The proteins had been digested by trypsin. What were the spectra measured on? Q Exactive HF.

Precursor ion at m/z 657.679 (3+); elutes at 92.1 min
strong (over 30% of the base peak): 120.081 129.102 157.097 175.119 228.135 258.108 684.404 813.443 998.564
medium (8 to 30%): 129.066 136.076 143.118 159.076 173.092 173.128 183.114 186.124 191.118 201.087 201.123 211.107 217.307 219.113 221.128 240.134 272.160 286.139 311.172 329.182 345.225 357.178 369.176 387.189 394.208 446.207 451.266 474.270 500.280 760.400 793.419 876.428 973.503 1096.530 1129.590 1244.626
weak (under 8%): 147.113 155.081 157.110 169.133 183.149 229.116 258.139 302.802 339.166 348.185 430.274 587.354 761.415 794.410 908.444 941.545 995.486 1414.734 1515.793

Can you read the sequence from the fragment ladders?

The precursor ion (m/z 657.679, charge 3+) has a neutral mass of 1970.015 Da.

Starting from water plus a proton (19.018), the y series reads from the C-terminus:
y1 175.119: +156.101 = R
y3 345.225: +170.106 = perhaps A + V, or G + L/I (order unknown)
y4 474.270: +129.045 = E
y5 587.354: +113.084 = L/I
y6 684.404: +97.050 = P
y7 813.443: +129.039 = E
y8 941.545: +128.102 = K
y9 998.564: +57.019 = G
y10 1129.590: +131.026 = M
y11 1244.626: +115.036 = D
y13 1414.734: +170.108 = perhaps A + V, or G + L/I (order unknown)
y14 1515.793: +101.059 = T
From the last y ion up to MH+: 455.23 = an unread stretch

b ions read from the N-terminal end; the starting point is a proton (1.007):
b? 157.097: +156.090 = perhaps R, or G + V (order unknown)
b? 228.135: +71.038 = A
b? 357.178: +129.043 = E

b 357.178 plus y 1515.793 differs from the neutral mass plus two protons by 99.06 = V

Combined: <gap 156.090>AEVT<gap 170.108>DMGKEPLE<gap 170.106>R. These steps give only the mass of each gap. L stands for leucine or isoleucine, which have the same mass.

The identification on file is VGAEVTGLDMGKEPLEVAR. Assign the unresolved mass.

156.090 Da is VG, whose residues add up to 156.090.
170.108 Da is GL, whose residues add up to 170.106.
170.106 Da is VA, whose residues add up to 170.106.
Total: 1970.014 Da calculated, 1970.015 Da from the precursor.

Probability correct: 0.99
Ion assignments: {"internal GA": 129.07, "a2": 129.10, "b2": 157.10, "y1-H2O": 157.11, "internal TG": 159.08, "internal AE-CO": 173.09, "internal VT-CO": 173.13, "y1": 175.12, "internal VT-H2O": 183.11, "internal GK": 186.12, "internal AE": 201.09, "internal VT": 201.12, "b3": 228.14, "internal GAE": 258.11, "internal TGL": 272.16, "internal GLD": 286.14, "a4": 329.18, "b4-H2O": 339.17, "y3": 345.23, "b4": 357.18, "internal EVTG": 387.19, "internal MGKE": 446.21, "y4": 474.27, "y5": 587.35, "y6": 684.40, "y7": 813.44, "y8": 941.55, "y9": 998.56, "y10": 1129.59, "y11": 1244.63, "y13": 1414.73, "y14": 1515.79}